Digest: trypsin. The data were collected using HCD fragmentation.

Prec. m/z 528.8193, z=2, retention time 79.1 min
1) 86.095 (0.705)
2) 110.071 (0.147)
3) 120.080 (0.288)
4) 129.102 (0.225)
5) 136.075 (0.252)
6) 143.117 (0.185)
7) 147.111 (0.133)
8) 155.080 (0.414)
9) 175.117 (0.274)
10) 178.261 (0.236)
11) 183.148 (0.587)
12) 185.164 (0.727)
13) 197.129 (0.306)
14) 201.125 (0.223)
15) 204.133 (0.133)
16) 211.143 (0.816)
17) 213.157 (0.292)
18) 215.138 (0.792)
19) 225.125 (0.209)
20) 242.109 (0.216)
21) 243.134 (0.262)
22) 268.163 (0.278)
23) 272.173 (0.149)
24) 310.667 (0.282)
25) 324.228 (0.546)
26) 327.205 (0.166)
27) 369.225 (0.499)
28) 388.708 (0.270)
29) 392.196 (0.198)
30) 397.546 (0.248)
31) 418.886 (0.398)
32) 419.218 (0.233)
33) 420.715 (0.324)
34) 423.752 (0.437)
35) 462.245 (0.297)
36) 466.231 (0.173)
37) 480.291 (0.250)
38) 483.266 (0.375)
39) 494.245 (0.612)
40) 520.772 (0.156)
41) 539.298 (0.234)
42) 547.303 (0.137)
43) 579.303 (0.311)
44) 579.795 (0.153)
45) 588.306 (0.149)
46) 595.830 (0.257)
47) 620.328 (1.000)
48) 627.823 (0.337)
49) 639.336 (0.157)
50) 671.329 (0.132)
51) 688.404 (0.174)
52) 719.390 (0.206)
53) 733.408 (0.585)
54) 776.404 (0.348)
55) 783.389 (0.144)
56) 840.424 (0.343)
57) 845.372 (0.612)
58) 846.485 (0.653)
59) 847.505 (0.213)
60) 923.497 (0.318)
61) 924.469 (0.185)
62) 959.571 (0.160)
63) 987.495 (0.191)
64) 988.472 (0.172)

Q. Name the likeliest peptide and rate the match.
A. PLLLHNPPR (confident, 99%)

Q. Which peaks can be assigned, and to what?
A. [(86.10, "L/I immonium"), (110.07, "H immonium"), (175.12, "y1"), (183.15, "a2"), (211.14, "b2"), (272.17, "y2"), (310.67, "y5 2+"), (324.23, "b3"), (369.23, "y3"), (423.75, "y7 2+"), (462.25, "internal LHNP"), (480.29, "y8 2+"), (483.27, "y4"), (620.33, "y5"), (688.40, "b6"), (733.41, "y6"), (846.49, "y7"), (959.57, "y8")]

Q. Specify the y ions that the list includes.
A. y1, y2, y3, y4, y5, y6, y7 and y8.

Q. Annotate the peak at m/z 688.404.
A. That peak, m/z 688.404, is b6: the first 6 residues (PLLLHN), charge 1+.